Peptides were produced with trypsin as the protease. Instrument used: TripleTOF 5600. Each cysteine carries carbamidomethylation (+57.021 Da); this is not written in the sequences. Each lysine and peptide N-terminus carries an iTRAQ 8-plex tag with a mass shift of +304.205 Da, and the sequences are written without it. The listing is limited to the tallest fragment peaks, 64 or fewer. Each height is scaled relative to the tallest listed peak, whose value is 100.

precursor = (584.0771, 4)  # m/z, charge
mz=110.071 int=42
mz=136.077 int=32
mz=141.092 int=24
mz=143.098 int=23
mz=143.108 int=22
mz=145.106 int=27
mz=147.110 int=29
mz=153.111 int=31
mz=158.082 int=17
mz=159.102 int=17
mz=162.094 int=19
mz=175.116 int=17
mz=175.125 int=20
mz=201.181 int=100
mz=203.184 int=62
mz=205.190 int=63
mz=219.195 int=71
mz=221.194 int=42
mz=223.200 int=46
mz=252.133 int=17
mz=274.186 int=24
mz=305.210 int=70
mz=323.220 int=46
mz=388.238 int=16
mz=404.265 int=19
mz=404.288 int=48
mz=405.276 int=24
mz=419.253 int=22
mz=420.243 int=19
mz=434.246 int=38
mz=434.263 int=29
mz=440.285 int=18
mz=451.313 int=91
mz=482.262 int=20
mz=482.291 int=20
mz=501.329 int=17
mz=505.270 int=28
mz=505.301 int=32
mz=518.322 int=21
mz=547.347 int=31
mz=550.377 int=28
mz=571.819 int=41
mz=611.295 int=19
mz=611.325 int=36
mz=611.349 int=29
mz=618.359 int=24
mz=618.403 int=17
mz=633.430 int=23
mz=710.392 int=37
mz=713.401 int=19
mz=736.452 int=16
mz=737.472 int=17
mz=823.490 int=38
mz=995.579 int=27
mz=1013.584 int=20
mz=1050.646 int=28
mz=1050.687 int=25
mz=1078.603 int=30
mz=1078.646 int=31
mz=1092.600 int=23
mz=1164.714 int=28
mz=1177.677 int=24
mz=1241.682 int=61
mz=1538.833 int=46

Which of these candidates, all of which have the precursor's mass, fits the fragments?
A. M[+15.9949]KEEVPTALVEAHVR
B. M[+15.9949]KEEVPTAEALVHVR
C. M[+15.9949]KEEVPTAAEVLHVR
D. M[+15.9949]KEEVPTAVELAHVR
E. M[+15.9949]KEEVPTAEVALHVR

Candidate A.

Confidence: firm
Peaks accounted for:
- y1, 175.116
- y2, 274.186
- y4, 482.291
- y5, 611.325
- y6, 710.392
- y7, 823.490
- y9, 995.579
- y10, 1092.600
- b3, 1013.584
- b4²⁺, 571.819
- b5, 1241.682
- b2-NH3²⁺, 434.263
- imm. H, 110.071
- cleaved tag, 305.210